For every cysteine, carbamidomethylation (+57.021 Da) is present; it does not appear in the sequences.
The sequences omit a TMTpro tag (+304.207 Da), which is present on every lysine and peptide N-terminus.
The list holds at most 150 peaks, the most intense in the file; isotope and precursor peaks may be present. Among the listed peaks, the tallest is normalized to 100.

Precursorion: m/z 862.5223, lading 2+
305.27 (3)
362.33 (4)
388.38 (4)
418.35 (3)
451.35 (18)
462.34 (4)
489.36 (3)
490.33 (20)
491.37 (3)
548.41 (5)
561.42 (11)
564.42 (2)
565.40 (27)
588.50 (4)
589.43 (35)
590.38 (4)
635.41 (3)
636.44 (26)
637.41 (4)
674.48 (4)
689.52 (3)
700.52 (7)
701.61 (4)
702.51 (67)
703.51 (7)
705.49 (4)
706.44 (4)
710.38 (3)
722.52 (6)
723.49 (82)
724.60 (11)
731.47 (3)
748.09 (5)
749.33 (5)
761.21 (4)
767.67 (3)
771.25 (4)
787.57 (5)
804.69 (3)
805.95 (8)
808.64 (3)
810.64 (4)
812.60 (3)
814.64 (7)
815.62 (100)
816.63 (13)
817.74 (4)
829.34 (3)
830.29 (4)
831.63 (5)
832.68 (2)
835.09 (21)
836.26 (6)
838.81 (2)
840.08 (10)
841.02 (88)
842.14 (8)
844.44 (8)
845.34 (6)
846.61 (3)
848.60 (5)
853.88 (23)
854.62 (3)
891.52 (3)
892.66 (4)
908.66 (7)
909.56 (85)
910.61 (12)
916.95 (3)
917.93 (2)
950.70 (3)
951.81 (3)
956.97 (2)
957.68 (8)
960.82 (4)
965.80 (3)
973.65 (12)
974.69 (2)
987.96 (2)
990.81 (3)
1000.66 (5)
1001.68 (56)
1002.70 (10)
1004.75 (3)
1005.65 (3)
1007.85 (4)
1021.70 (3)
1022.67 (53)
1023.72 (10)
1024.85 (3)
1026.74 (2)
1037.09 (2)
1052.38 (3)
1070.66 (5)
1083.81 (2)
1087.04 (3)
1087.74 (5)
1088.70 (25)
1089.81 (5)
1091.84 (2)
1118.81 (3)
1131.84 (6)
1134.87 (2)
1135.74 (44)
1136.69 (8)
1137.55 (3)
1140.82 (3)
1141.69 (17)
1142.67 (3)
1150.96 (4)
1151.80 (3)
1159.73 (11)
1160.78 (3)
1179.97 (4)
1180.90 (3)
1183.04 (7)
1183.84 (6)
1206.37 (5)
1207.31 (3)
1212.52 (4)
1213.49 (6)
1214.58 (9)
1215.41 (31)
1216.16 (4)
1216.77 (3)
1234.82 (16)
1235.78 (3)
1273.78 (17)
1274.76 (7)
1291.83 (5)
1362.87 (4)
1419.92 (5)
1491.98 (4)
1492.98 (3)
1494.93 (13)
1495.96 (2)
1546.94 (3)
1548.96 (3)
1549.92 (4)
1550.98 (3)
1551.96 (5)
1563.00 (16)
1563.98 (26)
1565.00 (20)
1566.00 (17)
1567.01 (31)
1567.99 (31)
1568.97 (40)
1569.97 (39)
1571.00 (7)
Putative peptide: GQVLLWSANK
How sure: 0.99
Modified residues: only the fixed ones
Chemical formula: C67[13C]14H132N16[15N]4O20
Matched intensity: 54%
Cleavages seen: 9 of 9
Neutral mass: 1723.030 Da
Residues whose order the peaks leave open: none
Peak assignments: 815.62: b(5); 909.56: y(5); 723.49: y(4); 702.51: b(4); 1001.68: b(6); 1022.67: y(6); 1135.74: y(7); 589.43: b(3); 565.40: y(2); 636.44: y(3); 1088.70: b(7); 853.88: prec-H2O 2+; 490.33: b(2); 451.35: y(1); 1141.69: b(8)-H2O; 1273.78: b(9); 1234.82: y(8); 816.63: b(5) M+1; 973.65: a(6); 910.61: y(5) M+1; 1159.73: b(8); 724.60: y(4) M+1; 561.42: a(3); 1023.72: y(6) M+1; 1002.70: b(6) M+1; 1136.69: y(7) M+1; 703.51: b(4) M+1; 1274.76: b(9) M+1; 548.41: y(2)-NH3; 1089.81: b(7) M+1; 1070.66: b(7)-H2O; 1362.87: y(9); 362.33: b(1); 590.38: b(3) M+1; 705.49: y(4)-H2O; 462.34: a(2); 674.48: a(4); 637.41: y(3) M+1; 1005.65: y(6)-NH3; 1216.77: y(8)-H2O; 891.52: y(5)-H2O; 1160.78: b(8) M+1; 1235.78: y(8) M+1; 491.37: b(2) M+1

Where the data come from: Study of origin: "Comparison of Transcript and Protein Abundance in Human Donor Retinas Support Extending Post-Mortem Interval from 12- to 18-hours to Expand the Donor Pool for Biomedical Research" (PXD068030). The biological material was derived from Homo sapiens. Conditions of this sample: material: retina (macular punch inferior to fovea); mixed in multiplex: post-mortem interval 12 h and 18 h, 7 donors; fraction: high pH fraction 40% acetonitrile. The digesting enzyme was trypsin. The peptide ions were fragmented by CID; the mass spectrometer was Orbitrap Eclipse. Fragments were measured at unit resolution, so match them within 0.5 m/z.